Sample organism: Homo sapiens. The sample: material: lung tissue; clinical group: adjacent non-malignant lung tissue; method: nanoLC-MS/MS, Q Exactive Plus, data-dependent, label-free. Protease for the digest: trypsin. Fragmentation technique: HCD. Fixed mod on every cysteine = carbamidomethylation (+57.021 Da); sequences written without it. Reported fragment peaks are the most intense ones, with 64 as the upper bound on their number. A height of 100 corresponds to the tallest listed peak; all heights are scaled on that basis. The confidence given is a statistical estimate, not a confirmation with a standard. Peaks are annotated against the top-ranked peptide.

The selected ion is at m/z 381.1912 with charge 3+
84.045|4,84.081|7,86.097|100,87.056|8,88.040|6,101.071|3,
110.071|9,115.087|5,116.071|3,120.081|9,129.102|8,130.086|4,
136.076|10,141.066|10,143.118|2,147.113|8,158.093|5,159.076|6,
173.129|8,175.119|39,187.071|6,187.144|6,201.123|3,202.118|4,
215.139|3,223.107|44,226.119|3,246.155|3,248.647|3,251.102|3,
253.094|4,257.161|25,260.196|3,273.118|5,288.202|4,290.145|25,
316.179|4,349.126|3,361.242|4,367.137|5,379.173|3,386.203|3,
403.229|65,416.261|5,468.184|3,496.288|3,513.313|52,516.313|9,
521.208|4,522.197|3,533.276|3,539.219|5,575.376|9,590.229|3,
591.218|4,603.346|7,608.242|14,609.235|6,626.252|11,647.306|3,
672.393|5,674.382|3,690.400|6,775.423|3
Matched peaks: 175.119 y(1) +R; 290.145 y(2) +D; 403.229 y(3) +L; 202.118 y(3)^2; 516.313 y(4) +I; 603.346 y(5) +S; 674.382 y(6) +A; 775.423 y(7) +T; 367.137 b(3) +N[Deamidated]NH; 468.184 b(4) +T; 539.219 b(5) +A; 626.252 b(6) +S; 158.093 y(1)-NH3; 273.118 y(2)-NH3; 386.203 y(3)-NH3; 349.126 b(3)-H2O; 521.208 b(5)-H2O; 522.197 b(5)-NH3; 608.242 b(6)-H2O; 88.040 a(1); 141.066 AS-H2O internal; 159.076 AS internal; 173.129 SI-CO internal; 201.123 SI internal; 86.097 Imm-L/I; 87.056 Imm-N; 110.071 Imm-H
Best match: N[Deamidated]NHTASILDR (low); alternatively NN[Deamidated]HTASILDR (low)
These differ only in where the modification sits.
Source protein: CD63 antigen (CD63, P08962)
Taxon: Homo sapiens